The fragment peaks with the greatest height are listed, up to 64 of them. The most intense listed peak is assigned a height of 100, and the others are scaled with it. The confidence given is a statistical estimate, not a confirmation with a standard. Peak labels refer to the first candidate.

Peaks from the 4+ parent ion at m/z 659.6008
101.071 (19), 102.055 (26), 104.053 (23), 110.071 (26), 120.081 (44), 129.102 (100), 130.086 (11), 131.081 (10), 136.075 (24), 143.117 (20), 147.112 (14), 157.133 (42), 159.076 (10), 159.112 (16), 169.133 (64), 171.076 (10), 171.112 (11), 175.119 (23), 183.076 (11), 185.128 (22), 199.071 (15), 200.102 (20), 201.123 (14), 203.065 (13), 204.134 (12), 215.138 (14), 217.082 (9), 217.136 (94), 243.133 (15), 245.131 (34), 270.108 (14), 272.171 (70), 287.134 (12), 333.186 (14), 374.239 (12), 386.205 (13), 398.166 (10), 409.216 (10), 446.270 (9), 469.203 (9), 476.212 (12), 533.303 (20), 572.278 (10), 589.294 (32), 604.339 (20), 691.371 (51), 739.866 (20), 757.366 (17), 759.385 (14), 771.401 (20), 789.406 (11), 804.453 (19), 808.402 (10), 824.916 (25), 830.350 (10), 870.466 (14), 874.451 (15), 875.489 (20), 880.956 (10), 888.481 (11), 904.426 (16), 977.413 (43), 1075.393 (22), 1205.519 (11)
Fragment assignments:
y1	147.112
y2	204.134
y3++	159.112
y4	374.239
y14++	739.866
y16++	824.916
y17++	874.451
b5	589.294
b7	789.406
b8	888.481
y1-H2O	129.102
y1-NH3	130.086
b7-H2O	771.401
b8-H2O	870.466
imm Q	101.071
imm E	102.055
imm Y	136.075
Interpretation: IPTYNISVVGLSGTEKEKGQC[+57.0215]GIGK [probable]
Mods: carbamidomethylation on C21
Calculated mass: 2634.3687 Da
Explained intensity: 27%
Bonds covered: 9 of 24
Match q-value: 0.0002
Protein: Rho GTPase-activating protein 35 (ARHGAP35, Q9NRY4)
Residues: 11-35
Taxon: Homo sapiens
Observed mass: 2634.374 Da

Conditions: Source species: Homo sapiens. Conditions of this sample: strain: HEK293T; material: cells, streptavidin pull-down of biotinylated proteins; treatment: biotin; dose: 500 µM biotin; time: 3 h biotin labelling; medium: DMEM with 10% fetal bovine serum. For digestion, trypsin was used. The instrument was LTQ Orbitrap Velos, and the fragmentation method was HCD.